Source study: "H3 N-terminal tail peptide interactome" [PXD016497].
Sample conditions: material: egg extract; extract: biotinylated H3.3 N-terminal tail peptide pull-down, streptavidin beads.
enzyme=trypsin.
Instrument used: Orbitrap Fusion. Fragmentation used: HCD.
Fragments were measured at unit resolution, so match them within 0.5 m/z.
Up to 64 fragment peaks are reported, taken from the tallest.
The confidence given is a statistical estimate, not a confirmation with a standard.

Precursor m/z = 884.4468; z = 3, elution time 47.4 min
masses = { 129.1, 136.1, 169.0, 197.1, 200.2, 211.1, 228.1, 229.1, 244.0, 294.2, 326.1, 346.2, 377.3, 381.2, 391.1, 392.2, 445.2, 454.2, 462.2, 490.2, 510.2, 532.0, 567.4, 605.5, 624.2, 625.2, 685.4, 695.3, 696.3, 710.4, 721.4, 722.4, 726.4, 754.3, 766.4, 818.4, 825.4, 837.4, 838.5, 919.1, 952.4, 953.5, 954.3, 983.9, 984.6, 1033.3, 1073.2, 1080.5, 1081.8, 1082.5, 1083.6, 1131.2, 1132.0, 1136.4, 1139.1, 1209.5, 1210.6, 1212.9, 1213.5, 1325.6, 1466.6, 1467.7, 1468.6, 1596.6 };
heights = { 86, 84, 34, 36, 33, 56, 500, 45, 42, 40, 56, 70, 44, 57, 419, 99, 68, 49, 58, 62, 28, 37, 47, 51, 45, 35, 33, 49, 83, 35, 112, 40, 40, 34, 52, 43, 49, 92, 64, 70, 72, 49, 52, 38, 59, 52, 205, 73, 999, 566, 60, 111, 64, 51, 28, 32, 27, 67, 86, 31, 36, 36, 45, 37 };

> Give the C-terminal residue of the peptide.
K, lysine.

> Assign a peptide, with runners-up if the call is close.
LNYVPVEKLEEEKQDAAANESFK [confident]

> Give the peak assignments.
129.1 (y1-H2O); 136.1 (immonium Y); 200.2 (a2); 211.1 (b2-NH3); 228.1 (b2); 294.2 (y2); 381.2 (y3); 391.1 (b3); 392.2 (b3 isotope); 490.2 (b4); 510.2 (y4); 624.2 (y5); 695.3 (y6); 721.4 (y19^3); 766.4 (y7); 837.4 (y8); 838.5 (y8 isotope); 919.1 (y16^2); 952.4 (y9); 953.5 (y9 isotope); 1073.2 (y19-NH3^2); 1080.5 (y10); 1081.8 (y19^2); 1131.2 (y20^2); 1466.6 (y13); 1467.7 (y13 isotope)